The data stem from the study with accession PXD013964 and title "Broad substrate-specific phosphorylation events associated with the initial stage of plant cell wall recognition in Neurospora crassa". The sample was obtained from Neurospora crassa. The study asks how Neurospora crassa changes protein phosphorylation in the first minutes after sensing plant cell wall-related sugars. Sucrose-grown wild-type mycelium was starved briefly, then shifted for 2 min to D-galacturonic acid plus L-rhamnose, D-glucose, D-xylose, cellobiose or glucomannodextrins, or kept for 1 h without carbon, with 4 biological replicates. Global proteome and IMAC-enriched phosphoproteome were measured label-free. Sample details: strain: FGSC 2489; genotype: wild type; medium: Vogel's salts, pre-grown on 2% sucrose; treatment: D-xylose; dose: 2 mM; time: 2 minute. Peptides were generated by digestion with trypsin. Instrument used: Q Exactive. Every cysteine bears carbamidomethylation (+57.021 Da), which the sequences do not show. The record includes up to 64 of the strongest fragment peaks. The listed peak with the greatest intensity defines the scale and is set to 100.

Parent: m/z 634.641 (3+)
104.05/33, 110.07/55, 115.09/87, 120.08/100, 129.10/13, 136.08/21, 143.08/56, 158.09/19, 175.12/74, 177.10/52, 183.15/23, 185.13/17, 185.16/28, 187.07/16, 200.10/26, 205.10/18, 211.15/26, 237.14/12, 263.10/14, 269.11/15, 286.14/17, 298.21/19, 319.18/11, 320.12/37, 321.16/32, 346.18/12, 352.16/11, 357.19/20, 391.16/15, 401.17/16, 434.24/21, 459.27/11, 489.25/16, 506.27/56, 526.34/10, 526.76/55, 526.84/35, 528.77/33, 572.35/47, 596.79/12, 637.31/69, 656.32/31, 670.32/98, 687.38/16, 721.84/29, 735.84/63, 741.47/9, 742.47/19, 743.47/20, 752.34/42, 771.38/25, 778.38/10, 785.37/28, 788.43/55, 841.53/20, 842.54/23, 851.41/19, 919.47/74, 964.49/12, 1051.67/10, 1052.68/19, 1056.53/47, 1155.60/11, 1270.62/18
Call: AAGFDAVDVHMTDIINGR [firm]
Modified residues: none | Theoretical neutral mass: 1900.9101 Da | Cleavages seen: 13 of 17 | From protein: Phosphoribosylformylglycinamidine synthase (NCU08685, Q7S8V0) | Taxon: Neurospora crassa | Observed mass: 1900.901 Da | Order not fixed by the main ion series: D5-V7, N16-G17
Matched peaks: 104.05 immonium M; 110.07 immonium H; 115.09 a2; 120.08 immonium F; 143.08 b2; 158.09 y1-NH3; 175.12 y1; 177.10 int. GF-CO; 187.07 int. DA; 200.10 b3; 205.10 int. GF; 237.14 int. VH; 263.10 int. FD; 269.11 int. HM; 286.14 int. DAV; 320.12 int. GFD; 346.18 y3; 352.16 int. DVH; 391.16 int. AGFD; 401.17 int. DAVD; 459.27 y4; 528.77 y9(2+); 572.35 y5; 687.38 y6; 778.38 y14(2+); 788.43 y7; 919.47 y8; 1056.53 y9; 1155.60 y10; 1270.62 y11